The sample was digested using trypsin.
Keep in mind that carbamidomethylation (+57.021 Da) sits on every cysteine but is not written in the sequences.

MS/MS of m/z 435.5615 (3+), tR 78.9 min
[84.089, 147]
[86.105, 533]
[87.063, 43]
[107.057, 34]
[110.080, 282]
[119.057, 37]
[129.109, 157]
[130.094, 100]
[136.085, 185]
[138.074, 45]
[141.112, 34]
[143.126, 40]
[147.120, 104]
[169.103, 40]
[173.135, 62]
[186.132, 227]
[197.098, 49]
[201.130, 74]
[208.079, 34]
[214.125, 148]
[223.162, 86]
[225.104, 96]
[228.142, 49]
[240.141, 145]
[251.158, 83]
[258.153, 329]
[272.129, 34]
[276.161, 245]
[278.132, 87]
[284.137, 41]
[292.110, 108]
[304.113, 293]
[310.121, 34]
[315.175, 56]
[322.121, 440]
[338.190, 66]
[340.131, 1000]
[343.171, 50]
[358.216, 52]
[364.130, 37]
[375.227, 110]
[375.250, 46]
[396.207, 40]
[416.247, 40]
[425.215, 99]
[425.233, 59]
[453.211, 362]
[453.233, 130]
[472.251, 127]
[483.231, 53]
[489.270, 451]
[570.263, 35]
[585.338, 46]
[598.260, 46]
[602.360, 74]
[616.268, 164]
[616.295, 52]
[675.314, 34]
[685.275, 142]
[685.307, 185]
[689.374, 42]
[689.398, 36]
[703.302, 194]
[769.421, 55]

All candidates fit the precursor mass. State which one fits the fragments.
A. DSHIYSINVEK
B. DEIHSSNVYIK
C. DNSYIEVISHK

A
Matches among the b and y ions: 8 for A, 0 for B and 0 for C.

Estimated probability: 99%
Interpreted peaks: 322.12 [b3-18]; 340.13 [b3]; 375.23 [y3]; 425.22 [a4]; 453.21 [b4]; 489.27 [y4]; 598.26 [b5-18]; 602.36 [y5]; 616.27 [b5]; 675.31 [a6]; 685.31 [b6-18]; 689.37 [y6]; 703.30 [b6]